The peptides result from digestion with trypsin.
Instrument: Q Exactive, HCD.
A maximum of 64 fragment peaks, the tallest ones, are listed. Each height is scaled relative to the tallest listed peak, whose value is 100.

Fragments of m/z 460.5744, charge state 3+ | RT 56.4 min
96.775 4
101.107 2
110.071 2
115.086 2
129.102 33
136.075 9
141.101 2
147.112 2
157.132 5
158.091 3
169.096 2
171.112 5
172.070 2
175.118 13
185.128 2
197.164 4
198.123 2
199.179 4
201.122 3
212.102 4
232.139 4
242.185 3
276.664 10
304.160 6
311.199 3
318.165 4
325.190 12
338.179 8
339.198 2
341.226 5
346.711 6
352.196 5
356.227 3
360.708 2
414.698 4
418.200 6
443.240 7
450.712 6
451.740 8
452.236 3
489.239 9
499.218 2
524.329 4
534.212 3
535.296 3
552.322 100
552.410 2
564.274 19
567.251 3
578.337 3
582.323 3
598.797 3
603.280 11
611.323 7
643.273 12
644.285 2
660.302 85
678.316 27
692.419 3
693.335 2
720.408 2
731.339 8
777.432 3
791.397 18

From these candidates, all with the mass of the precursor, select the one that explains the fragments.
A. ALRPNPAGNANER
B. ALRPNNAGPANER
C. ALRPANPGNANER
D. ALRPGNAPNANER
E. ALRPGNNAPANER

A, ALRPNPAGNANER.

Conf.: 99%
Peaks accounted for: PA-CO internal = 141.101 | a2 = 157.132 | y1-NH3 = 158.091 | PA internal = 169.096 | GN internal = 172.070 | y1 = 175.118 | b2 = 185.128 | PN internal = 212.102 | b5 2+ = 276.664 | y2 = 304.160 | b6 2+ = 325.190 | b3 = 341.226 | b7-NH3 2+ = 352.196 | b7 2+ = 360.708 | y8 2+ = 414.698 | y3 = 418.200 | y4 = 489.239 | a5 = 524.329 | b5-NH3 = 535.296 | b5 = 552.322 | y5 = 603.280 | y6-NH3 = 643.273 | y6 = 660.302 | a7 = 692.419 | b7 = 720.408 | y7 = 731.339 | b8 = 777.432